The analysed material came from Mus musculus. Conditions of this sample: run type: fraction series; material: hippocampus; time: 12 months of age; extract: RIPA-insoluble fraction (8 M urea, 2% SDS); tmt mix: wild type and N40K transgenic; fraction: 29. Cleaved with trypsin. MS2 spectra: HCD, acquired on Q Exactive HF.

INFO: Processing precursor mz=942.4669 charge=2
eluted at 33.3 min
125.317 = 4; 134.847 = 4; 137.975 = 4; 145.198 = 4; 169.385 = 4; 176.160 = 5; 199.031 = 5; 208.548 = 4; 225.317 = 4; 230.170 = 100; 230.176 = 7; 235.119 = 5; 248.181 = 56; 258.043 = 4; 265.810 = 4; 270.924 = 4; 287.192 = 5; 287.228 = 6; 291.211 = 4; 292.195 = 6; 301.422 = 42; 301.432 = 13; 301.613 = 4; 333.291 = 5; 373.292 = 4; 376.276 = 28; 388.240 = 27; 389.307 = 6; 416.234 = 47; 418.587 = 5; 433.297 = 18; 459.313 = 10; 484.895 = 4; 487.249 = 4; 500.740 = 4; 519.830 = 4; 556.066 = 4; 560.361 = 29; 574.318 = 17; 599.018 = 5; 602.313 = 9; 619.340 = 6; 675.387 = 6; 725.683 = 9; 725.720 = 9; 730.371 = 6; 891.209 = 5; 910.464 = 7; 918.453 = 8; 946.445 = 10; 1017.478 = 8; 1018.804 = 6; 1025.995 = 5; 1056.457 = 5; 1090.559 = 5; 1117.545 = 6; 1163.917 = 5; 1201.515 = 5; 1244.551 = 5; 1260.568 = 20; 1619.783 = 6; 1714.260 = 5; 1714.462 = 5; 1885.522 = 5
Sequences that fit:
1) (+229.16)-GEWQSEAQDTM(+15.99)K(+229.16) 99%
PTMs: a TMT 6/10/11-plex tag on the N-terminus, oxidation on M11 and a TMT 6/10/11-plex tag on K12 | Error: +3.0 ppm | Intensity explained: 50% | Source protein: Gamma-aminobutyric acid type B receptor subunit 1 (Gabbr1, Q9WV18) | Taxon: Mus musculus | Neutral mass: 1882.919 Da
Fragment matches: 230.170 tag ion; 287.192 b1; 376.276 y1; 388.240 a2; 416.234 b2; 459.313 y2-CH4SO; 560.361 y3-CH4SO; 574.318 a3; 602.313 b3; 675.387 y4-CH4SO; 730.371 b4; 910.464 parent-CH4SO^2; 918.453 a6; 946.445 b6; 1017.478 b7; 1090.559 y8-CH4SO; 1260.568 b9